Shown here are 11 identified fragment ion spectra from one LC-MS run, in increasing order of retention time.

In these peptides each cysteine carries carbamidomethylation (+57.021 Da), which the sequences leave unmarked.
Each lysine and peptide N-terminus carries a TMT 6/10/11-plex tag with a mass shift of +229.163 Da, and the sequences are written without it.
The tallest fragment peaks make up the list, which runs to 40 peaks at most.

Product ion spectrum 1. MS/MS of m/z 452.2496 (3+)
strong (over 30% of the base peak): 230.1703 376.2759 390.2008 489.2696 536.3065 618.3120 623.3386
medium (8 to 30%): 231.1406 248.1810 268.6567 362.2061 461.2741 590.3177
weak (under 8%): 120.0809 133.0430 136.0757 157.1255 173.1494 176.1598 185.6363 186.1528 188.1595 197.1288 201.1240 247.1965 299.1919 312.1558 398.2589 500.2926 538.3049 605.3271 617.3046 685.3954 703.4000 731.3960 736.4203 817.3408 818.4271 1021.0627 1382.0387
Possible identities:
* CVEISCK picked at isotope +1 | 0.99
Modifications: only the fixed ones
Formula: C51[13C]8H102N12[15N]2O17S2
Monoisotopic mass: 1352.7198 Da
Cleavages seen: 6 of 6
Protein: Complement factor H (CFH, P08603)
Species: Homo sapiens
Identified fragments:
mz,ion
133.0430,imm C(cam)
201.1240,int(IS)
230.1703,whole tag
268.6567,y2 2+
362.2061,a1
376.2759,y1
390.2008,b1
461.2741,a2
489.2696,b2
536.3065,y2
590.3177,a3
605.3271,y3-H2O
618.3120,b3
623.3386,y3
703.4000,a4
731.3960,b4
736.4203,y4
818.4271,b5

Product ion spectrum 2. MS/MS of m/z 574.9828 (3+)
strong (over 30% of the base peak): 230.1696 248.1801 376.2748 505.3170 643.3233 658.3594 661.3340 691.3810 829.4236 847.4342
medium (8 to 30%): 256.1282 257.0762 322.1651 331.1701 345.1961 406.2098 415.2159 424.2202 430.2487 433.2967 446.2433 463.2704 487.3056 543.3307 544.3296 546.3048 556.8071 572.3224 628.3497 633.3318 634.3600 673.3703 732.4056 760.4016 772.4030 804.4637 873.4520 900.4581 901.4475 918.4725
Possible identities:
* DTQSVSAIGEEK picked at isotope +1 | 0.99
Modifications: only the fixed ones
Formula: C67[13C]8H126N16[15N]2O27
Monoisotopic mass: 1720.9249 Da
Cleavages seen: 10 of 11
Protein: RNA-binding protein 28 (RBM28, Q9NW13)
Species: Homo sapiens
Identified fragments:
mz,ion
230.1696,whole tag
345.1961,b1
376.2748,y1
446.2433,b2
487.3056,y2-H2O
505.3170,y2
546.3048,a3
634.3600,y3
643.3233,b4-H2O
661.3340,b4
673.3703,y4-H2O
691.3810,y4
732.4056,a5
760.4016,b5
804.4637,y5
829.4236,b6-H2O
847.4342,b6
900.4581,b7-H2O
901.4475,b7-NH3
918.4725,b7

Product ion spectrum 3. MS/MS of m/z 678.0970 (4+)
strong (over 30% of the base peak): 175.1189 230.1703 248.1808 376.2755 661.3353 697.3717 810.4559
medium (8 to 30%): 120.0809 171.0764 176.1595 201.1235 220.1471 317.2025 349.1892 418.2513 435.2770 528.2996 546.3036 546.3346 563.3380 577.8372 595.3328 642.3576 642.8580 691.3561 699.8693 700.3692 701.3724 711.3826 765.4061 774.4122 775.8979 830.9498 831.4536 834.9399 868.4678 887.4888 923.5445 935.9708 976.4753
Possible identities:
* STQDLSDVSM(+15.99)DEVGIPLRNTER picked at isotope +2 | 0.90
Modifications: oxidation on M10
Formula: C108[13C]4H188N31[15N]O43S
Monoisotopic mass: 2706.3333 Da
Cleavages seen: 11 of 21
Protein: Sorbin and SH3 domain-containing protein 1 (SORBS1, Q9BX66)
Species: Homo sapiens
Identified fragments:
mz,ion
175.1189,y1
230.1703,whole tag
317.2025,b1
418.2513,b2
528.2996,y9 2+
546.3036,b3
577.8372,y10 2+
642.3576,y11 2+
642.8580,y11 2+ isotope
661.3353,b4
691.3561,y12-NH3 2+
699.8693,y12 2+
700.3692,y12 2+ isotope
711.3826,int(PLRNTE)
774.4122,b5
868.4678,y7-NH3
976.4753,b7

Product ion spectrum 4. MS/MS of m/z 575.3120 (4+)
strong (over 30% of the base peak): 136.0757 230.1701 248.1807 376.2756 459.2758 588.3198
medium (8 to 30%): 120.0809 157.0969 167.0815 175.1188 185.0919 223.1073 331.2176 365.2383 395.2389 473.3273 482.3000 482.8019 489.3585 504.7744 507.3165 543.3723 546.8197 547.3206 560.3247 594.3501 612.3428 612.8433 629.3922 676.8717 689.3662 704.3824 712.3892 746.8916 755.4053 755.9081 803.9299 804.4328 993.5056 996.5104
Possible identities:
* TQETPSAQMEGFLNRK picked at isotope +3 | 0.99
Modifications: only the fixed ones
Formula: C93[13C]8H165N25[15N]2O31S
Monoisotopic mass: 2294.2095 Da
Cleavages seen: 9 of 15
Protein: Spectrin beta chain, non-erythrocytic 1 (SPTBN1, Q01082)
Species: Homo sapiens
Identified fragments:
mz,ion
120.0809,imm F
230.1701,whole tag
331.2176,b1
376.2756,y1
459.2758,b2
482.3000,y6 2+
482.8019,y6 2+ isotope
546.8197,y7 2+
547.3206,y7 2+ isotope
560.3247,a3
588.3198,b3
612.3428,y8 2+
612.8433,y8 2+ isotope
629.3922,y3-NH3
689.3662,b4
746.8916,y11-NH3 2+
755.4053,y11 2+
755.9081,y11 2+ isotope
803.9299,y12 2+
804.4328,y12 2+ isotope

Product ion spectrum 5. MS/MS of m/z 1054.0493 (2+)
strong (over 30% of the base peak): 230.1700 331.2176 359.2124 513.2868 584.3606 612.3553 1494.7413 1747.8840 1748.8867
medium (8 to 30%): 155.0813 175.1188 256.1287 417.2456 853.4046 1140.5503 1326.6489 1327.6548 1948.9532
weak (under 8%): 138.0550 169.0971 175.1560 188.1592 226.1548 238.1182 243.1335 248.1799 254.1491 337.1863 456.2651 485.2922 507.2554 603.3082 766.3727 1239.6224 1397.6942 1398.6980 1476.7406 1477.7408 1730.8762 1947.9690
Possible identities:
* EPGVPASVSTVSYGELER picked at isotope +1 | 0.99
Modifications: only the fixed ones
Formula: C89[13C]4H149N22[15N]O32
Monoisotopic mass: 2105.0844 Da
Cleavages seen: 13 of 17
Protein: Isoform 2 of Myosin-14 (MYH14, Q7Z406-2)
Species: Homo sapiens
Identified fragments:
mz,ion
155.0813,int(PG)
169.0971,int(PA)
175.1188,y1
230.1700,whole tag
238.1182,int(PAS-H2O)
243.1335,int(EL)
254.1491,int(PGV)
256.1287,int(PAS)
331.2176,a1
359.2124,b1
417.2456,y3
456.2651,b2
485.2922,a3
513.2868,b3
584.3606,a4
603.3082,y5
612.3553,b4
766.3727,y6
853.4046,y7
1140.5503,y10
1239.6224,y11
1326.6489,y12
1327.6548,y12 isotope
1397.6942,y13
1398.6980,y13 isotope
1476.7406,y14-H2O
1477.7408,y14-H2O isotope
1494.7413,y14
1747.8840,y17
1748.8867,y17 isotope

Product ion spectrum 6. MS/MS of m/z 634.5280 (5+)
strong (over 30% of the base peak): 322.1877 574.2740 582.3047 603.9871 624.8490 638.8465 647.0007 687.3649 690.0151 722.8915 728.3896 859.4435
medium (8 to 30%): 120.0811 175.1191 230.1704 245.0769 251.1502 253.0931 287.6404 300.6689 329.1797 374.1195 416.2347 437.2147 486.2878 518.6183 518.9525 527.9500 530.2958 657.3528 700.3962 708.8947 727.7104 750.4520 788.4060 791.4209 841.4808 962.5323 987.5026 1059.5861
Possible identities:
* GEPGERGPPGLPAHLDEELQATLHDFR picked at isotope +1 | 0.99
Modifications: only the fixed ones
Formula: C136[13C]4H216N39[15N]O44
Monoisotopic mass: 3166.5999 Da
Cleavages seen: 16 of 26
Protein: Pulmonary surfactant-associated protein A1 (SFTPA1, Q8IWL2)
Species: Homo sapiens
Identified fragments:
mz,ion
120.0811,imm F
175.1191,y1
230.1704,whole tag
245.0769,int(DE)
251.1502,int(HL)
253.0931,int(HD)
287.6404,y4 2+
322.1877,y2
374.1195,int(DEE)
416.2347,b2
437.2147,y3
527.9500,b14 3+
574.2740,y4
582.3047,b10 2+
603.9871,b16 3+
638.8465,b11 2+
647.0007,b17 3+
687.3649,y5
690.0151,b18 3+
722.8915,b13 2+
727.7104,b19 3+
788.4060,y6
791.4209,b14 2+
859.4435,y7
987.5026,y8

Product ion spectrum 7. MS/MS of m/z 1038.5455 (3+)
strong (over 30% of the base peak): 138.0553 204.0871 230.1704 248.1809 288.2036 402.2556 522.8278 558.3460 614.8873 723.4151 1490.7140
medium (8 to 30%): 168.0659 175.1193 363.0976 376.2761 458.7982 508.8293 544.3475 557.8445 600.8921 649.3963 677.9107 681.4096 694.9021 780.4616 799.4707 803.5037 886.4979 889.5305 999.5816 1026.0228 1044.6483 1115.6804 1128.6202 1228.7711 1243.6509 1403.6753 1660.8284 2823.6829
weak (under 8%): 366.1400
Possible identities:
* TKDLQAICGISCDELSSM(+15.99)VLELR picked at isotope +1 | 0.90
Modifications: oxidation on M18
Formula: C125[13C]8H228N32[15N]2O44S3
Monoisotopic mass: 3111.6020 Da
Cleavages seen: 9 of 22
Protein: Thrombospondin-1 (THBS1, P07996)
Species: Homo sapiens
Identified fragments:
mz,ion
175.1193,y1
230.1704,whole tag
288.2036,y2
363.0976,int(SCD)
402.2556,b3 2+
458.7982,b4 2+
522.8278,b5 2+
558.3460,b6 2+
614.8873,b7 2+
694.9021,b8 2+
723.4151,b9 2+
799.4707,y7-CH4SO
803.5037,b3
886.4979,y8-CH4SO
999.5816,y9-CH4SO
1044.6483,b5
1115.6804,b6
1228.7711,b7
1243.6509,y11-CH4SO
1490.7140,y13-CH4SO
1660.8284,y15-CH4SO

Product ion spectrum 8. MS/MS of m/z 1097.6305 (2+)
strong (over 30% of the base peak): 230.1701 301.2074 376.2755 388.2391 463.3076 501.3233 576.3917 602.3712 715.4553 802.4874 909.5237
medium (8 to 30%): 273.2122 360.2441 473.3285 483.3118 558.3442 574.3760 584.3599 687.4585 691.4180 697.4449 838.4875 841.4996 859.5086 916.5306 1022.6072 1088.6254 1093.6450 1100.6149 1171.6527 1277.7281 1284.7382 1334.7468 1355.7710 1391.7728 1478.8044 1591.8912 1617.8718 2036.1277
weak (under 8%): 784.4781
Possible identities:
* ASLTLSGGPSALAFDLSK picked at isotope +1 | 0.99
Modifications: only the fixed ones
Formula: C93[13C]8H167N21[15N]2O30
Monoisotopic mass: 2192.2458 Da
Cleavages seen: 16 of 17
Protein: Protein PAXX (PAXX, Q9BUH6)
Species: Homo sapiens
Identified fragments:
mz,ion
230.1701,whole tag
273.2122,a1
301.2074,b1
360.2441,a2
376.2755,y1
388.2391,b2
463.3076,y2
473.3285,a3
483.3118,b3-H2O
501.3233,b3
574.3760,a4
576.3917,y3
584.3599,b4-H2O
602.3712,b4
687.4585,a5
691.4180,y4
697.4449,b5-H2O
715.4553,b5
784.4781,b6-H2O
802.4874,b6
838.4875,y5
841.4996,b7-H2O
859.5086,b7
909.5237,y6
916.5306,b8
1022.6072,y7
1088.6254,precursor-NH3 2+
1093.6450,y8
1100.6149,b10
1171.6527,b11
1277.7281,y10
1284.7382,b12
1334.7468,y11
1355.7710,b13
1391.7728,y12
1478.8044,y13
1591.8912,y14
1617.8718,b15

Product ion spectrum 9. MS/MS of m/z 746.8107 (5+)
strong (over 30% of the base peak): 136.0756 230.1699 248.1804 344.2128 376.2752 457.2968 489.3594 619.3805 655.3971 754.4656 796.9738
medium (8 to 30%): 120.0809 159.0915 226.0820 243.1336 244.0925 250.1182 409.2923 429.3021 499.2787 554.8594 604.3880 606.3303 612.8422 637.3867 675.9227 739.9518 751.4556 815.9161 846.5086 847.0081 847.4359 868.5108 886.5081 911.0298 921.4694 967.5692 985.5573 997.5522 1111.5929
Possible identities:
* NIPTVNENLENYYLEVNQLEKFDIK picked at isotope +3 | 0.98
Modifications: only the fixed ones
Formula: C161[13C]12H271N36[15N]3O51
Monoisotopic mass: 3726.0125 Da
Cleavages seen: 19 of 24
Protein: Lumican (LUM, P51884)
Species: Homo sapiens
Identified fragments:
mz,ion
120.0809,imm F
136.0756,imm Y
226.0820,int(NE-H2O)
230.1699,whole tag
243.1336,int(LE)
244.0925,int(NE)
344.2128,b1
376.2752,y1
429.3021,a2
457.2968,b2
489.3594,y2
554.8594,y5 2+
604.3880,y3
619.3805,y6 2+
637.3867,b4-H2O
655.3971,b4
675.9227,y7 2+
739.9518,y8 2+
751.4556,y4
754.4656,b5
796.9738,y9 2+
846.5086,y10 2+
847.0081,y10 2+ isotope
868.5108,b6
911.0298,y11 2+
967.5692,y12 2+
997.5522,b7
1111.5929,b8

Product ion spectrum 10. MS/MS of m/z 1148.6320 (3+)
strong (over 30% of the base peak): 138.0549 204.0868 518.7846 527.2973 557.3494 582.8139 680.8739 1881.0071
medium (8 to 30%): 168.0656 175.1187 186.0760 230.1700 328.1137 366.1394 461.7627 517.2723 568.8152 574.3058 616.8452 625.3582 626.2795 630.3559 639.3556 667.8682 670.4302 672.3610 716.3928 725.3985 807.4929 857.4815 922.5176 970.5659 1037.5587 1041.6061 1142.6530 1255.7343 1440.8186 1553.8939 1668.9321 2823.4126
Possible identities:
* VLDLHDNQLTALPDDLGQLTALQVLNVER picked at isotope +1 | 0.99
Modifications: only the fixed ones
Formula: C148[13C]4H253N40[15N]O49
Monoisotopic mass: 3441.8670 Da
Cleavages seen: 20 of 28
Protein: E3 ubiquitin-protein ligase LRSAM1 (LRSAM1, Q6UWE0)
Species: Homo sapiens
Identified fragments:
mz,ion
175.1187,y1
230.1700,whole tag
328.1137,int(PDD)
461.7627,b6 2+
517.2723,y4
518.7846,b7 2+
557.3494,b3
574.3058,b8-NH3 2+
582.8139,b8 2+
626.2795,int(PDDLGQ)
630.3559,y5
639.3556,b9 2+
670.4302,b4
680.8739,b10-H2O 2+
716.3928,b11-H2O 2+
725.3985,b11 2+
807.4929,b5
857.4815,y7
922.5176,b6
970.5659,y8
1041.6061,y9
1142.6530,y10
1255.7343,y11
1440.8186,y13
1553.8939,y14
1668.9321,y15
1881.0071,y17

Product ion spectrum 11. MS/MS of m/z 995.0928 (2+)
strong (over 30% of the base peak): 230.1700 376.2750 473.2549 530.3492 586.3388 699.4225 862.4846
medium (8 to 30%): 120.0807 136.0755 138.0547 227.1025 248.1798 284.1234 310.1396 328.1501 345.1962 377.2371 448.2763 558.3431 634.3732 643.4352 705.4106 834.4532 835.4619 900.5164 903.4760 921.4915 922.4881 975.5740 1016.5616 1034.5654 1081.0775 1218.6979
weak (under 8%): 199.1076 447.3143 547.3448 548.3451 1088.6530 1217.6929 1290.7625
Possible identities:
* DQLIYLLEQLPGK picked at isotope +1 | 0.85
* DQLIYLLEQ(+0.98)LPGK | 0.15
Either deamidation, or the instrument picked a heavier isotope.
Modifications: only the fixed ones
Formula: C87[13C]8H156N18[15N]2O25
Monoisotopic mass: 1987.1760 Da
Cleavages seen: 11 of 12
Protein: Vacuolar protein sorting-associated protein 33B (VPS33B, Q9H267)
Species: Homo sapiens
Identified fragments under the best match:
mz,ion
136.0755,imm Y
230.1700,whole tag
345.1962,b1
376.2750,y1
473.2549,b2
530.3492,y3
558.3431,a3
586.3388,b3
643.4352,y4
699.4225,b4
862.4846,b5
975.5740,b6
1088.6530,b7
1217.6929,b8
1218.6979,b8 isotope

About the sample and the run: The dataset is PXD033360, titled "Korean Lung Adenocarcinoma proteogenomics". Source organism: Homo sapiens. Enzyme: trypsin. The instrument in this experiment was Q Exactive; ions were fragmented by HCD.